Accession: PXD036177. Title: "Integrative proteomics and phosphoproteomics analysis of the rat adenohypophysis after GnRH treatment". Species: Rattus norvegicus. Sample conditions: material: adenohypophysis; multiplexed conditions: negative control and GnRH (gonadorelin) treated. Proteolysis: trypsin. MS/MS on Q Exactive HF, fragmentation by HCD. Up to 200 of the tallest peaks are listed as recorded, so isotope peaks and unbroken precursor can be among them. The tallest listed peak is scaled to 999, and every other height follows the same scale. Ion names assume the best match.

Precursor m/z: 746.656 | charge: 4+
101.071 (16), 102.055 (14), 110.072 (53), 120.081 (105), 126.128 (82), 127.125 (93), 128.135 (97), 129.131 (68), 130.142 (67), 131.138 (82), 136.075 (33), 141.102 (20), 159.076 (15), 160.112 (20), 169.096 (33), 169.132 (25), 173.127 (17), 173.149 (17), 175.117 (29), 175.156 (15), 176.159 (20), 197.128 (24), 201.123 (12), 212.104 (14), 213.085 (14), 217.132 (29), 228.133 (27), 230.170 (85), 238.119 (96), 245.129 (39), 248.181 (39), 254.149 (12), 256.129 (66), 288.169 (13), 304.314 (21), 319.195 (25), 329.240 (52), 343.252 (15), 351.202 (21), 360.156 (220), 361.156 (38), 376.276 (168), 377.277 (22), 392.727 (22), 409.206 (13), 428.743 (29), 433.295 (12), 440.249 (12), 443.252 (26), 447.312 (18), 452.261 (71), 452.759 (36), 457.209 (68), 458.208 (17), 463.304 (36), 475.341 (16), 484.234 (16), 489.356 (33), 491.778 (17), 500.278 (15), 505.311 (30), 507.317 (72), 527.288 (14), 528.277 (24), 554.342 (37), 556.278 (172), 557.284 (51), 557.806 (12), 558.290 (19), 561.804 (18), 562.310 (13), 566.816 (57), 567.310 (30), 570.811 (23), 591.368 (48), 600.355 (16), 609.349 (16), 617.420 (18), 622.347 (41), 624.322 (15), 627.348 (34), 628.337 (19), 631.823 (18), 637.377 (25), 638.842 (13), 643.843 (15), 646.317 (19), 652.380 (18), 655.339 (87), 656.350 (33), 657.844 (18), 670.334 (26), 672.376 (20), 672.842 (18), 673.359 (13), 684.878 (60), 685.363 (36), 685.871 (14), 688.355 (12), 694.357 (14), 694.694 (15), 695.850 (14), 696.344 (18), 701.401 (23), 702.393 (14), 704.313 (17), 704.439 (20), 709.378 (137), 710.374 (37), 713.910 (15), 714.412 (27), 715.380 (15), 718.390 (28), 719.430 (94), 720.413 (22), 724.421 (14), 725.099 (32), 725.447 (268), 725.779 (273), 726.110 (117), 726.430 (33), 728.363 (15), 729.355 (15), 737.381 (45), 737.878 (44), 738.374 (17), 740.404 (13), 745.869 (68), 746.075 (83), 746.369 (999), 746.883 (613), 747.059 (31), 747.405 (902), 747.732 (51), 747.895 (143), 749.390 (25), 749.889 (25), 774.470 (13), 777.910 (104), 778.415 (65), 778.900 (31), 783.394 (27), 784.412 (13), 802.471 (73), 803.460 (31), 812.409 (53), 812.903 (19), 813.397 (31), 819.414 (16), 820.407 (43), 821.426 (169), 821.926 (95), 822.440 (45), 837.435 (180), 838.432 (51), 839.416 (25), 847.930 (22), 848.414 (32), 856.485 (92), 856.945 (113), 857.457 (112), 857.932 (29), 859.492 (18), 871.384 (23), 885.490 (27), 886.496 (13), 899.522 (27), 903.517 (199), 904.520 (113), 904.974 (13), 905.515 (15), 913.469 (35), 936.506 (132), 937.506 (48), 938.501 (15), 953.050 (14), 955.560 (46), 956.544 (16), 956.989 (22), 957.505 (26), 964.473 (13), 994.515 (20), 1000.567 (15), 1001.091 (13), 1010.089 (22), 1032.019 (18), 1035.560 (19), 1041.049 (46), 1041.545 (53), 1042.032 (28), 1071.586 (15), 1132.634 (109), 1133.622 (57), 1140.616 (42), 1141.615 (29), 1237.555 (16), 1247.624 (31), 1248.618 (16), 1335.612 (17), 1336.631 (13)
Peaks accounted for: 376.276 [y1] | 463.304 [y2] | 591.368 [y3] | 719.430 [y4] | 856.485 [y5] | 428.743 [y5++] | 955.560 [y6] | 319.195 [y6+++] | 684.878 [y10++] | 749.390 [y11++] | 777.910 [y12++] | 821.426 [y13++] | 856.945 [y14++] | 956.989 [y16++] | 1041.049 [y18++] | 694.357 [y18+++] | 329.240 [b1] | 554.342 [b3] | 802.471 [b5] | 903.517 [b6] | 1000.567 [b7] | 702.393 [y4-NH3] | 740.404 [y11-H2O++] | 812.409 [y13-H2O++] | 847.930 [y14-H2O++] | 904.974 [y15-NH3++] | 1140.616 [b9-H2O] | 774.470 [a5] | 238.119 [internal PAS-H2O] | 256.129 [internal PAS] | 440.249 [internal PASLA] | 527.288 [internal PASLAS] | 101.071 [imm Q] | 102.055 [imm E] | 110.072 [imm H] | 120.081 [imm F] | 230.170 [tag ion] | 126.128 [reporter ion] | 127.125 [reporter ion] | 128.135 [reporter ion] | 129.131 [reporter ion] | 130.142 [reporter ion] | 131.138 [reporter ion] | 377.277 [y1 M+1] | 694.694 [y18+++ M+1] | 749.889 [y11++ M+1] | 778.415 [y12++ M+1] | 821.926 [y13++ M+1] | 904.520 [b6 M+1] | 905.515 [b6 M+2] | 1041.545 [y18++ M+1] | 1141.615 [b9-H2O M+1]
Rank 1: (tmt)-VPQTFTPASLASGEGNEIVHQQSK(tmt)
Match confidence: confident, 99%
Modifications: a TMT 6/10/11-plex tag on the N-terminus and a TMT 6/10/11-plex tag on K24; Intensity explained: 28%; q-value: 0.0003; Neutral mass: 2982.595 Da; Residues the ladder does not order: P2-Q3, T4-F5, S9-L10, G15-I18